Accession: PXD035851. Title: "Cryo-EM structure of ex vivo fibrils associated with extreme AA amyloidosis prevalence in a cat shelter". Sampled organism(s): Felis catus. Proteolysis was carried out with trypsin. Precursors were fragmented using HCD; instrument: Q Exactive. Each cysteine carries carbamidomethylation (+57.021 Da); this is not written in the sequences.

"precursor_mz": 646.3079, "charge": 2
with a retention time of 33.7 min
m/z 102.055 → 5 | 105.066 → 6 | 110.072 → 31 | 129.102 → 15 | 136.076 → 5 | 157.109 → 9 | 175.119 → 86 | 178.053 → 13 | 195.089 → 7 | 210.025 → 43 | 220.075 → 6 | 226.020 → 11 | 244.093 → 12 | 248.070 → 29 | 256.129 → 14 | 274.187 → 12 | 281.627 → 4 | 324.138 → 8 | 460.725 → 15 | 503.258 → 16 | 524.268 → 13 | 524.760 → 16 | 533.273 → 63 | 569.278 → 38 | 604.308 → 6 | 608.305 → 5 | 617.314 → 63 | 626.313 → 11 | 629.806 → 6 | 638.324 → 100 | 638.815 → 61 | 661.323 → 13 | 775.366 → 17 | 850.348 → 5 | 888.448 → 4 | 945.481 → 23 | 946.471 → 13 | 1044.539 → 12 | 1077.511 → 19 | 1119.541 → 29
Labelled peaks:
175.119: y1 +R
604.308: y6
661.323: y7 +G
775.366: y8 +N
888.448: y9 +L
945.481: y10 +G
1044.539: y11 +V
248.070: b2 +SC
157.109: y1-18
220.075: a2
Best hit: SCVGLNGPGSTSR, secure
Modified residues: only the fixed ones; Formula: C50H86N18O20S; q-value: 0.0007; Source protein: A disintegrin and metalloproteinase with thrombospondin motifs 4 (ADAMTS4, A0ABI7Y2J2); Position in protein: 373-385; Species: Felis catus; Neutral mass: 1290.601 Da